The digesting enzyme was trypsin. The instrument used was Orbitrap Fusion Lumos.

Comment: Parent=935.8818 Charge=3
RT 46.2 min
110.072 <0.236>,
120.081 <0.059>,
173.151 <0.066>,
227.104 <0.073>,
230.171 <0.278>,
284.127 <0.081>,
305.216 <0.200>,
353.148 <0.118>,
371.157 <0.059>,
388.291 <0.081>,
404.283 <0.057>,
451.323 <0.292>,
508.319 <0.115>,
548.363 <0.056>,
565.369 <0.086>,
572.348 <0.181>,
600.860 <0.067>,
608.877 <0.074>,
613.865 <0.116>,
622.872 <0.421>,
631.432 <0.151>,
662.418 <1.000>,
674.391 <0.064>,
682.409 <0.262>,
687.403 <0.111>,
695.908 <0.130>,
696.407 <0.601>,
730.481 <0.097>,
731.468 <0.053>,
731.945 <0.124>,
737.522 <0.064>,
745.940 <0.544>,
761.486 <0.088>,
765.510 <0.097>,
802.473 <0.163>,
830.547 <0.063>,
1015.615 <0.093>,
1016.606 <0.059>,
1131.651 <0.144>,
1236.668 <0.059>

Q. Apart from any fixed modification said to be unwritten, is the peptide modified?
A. Yes, the peptide bears a TMTpro tag on the N-terminus, a TMTpro tag on K1 and a TMTpro tag on K17.

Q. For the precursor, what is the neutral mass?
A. M = (m/z − 1.00728) × 3 = 2804.624 Da.

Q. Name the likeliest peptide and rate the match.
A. (tmtpro)-K(tmtpro)FMQTFVLAPEGSVPNK(tmtpro)
Est. probability: 0.99

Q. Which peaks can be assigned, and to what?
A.
451.323 → y1
565.369 → y2
662.418 → y3
761.486 → y4
1131.651 → y8
737.522 → b1
508.319 → b3++
572.348 → b4++
622.872 → b5++
696.407 → b6++
745.940 → b7++
802.473 → b8++
613.865 → b5-H2O++
687.403 → b6-H2O++
227.104 → internal PE
284.127 → internal PEG
371.157 → internal PEGS
120.081 → immonium F
305.216 → intact tag

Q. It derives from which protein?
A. Ras GTPase-activating protein-binding protein 2 (G3bp2, P97379), residues 107 to 123.